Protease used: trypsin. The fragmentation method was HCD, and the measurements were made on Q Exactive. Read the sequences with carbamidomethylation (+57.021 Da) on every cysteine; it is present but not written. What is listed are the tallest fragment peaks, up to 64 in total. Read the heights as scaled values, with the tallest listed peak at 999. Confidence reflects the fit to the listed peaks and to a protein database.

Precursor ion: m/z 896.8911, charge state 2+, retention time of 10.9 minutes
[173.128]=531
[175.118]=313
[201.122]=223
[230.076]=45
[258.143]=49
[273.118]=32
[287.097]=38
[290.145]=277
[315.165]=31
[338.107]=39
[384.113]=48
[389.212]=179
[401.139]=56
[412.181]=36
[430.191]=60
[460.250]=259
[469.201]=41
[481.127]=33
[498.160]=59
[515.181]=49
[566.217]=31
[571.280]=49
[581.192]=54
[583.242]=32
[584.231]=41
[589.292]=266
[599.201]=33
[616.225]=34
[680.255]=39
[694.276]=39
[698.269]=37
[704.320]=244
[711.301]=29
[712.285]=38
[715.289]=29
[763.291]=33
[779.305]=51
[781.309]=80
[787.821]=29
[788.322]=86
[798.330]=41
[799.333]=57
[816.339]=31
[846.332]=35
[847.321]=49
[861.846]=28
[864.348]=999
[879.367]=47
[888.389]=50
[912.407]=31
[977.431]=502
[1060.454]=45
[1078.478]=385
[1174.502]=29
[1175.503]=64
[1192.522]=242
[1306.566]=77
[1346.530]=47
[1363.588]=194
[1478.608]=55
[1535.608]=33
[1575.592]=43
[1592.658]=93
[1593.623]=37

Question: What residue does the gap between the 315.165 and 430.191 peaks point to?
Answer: With a residue mass of 115.027, aspartate (D) matches the gap of 115.026.

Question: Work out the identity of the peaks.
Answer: 864.348 y7, 173.128 a2, 977.431 y8, 1078.478 y9, 175.118 y1, 290.145 y2, 589.292 y5, 460.250 y4, 704.320 y6, 1192.522 y10, 201.122 b2, 1363.588 y12, 389.212 y3, 1592.658 y15, 788.322 y15-NH3++, 1306.566 y11, 1175.503 y10-NH3, 430.191 b5, 401.139 internal DGNN, 1478.608 y13, 258.143 b3, 571.280 y5-H2O, 847.321 y7-NH3, 230.076 internal GGD, 798.330 b9-H2O, 469.201 b6-H2O, 584.231 b7-NH3, 287.097 internal DGN, 698.269 b8-NH3, 412.181 b5-H2O, 846.332 y7-H2O, 273.118 y2-NH3, 583.242 b7-H2O, 315.165 b4, 912.407 b10-NH3, 816.339 b9, 1174.502 y10-H2O, 787.821 y15-H2O++

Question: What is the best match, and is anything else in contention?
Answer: SLGGDGNNTICDEAVDR
Confidence in the match: 99%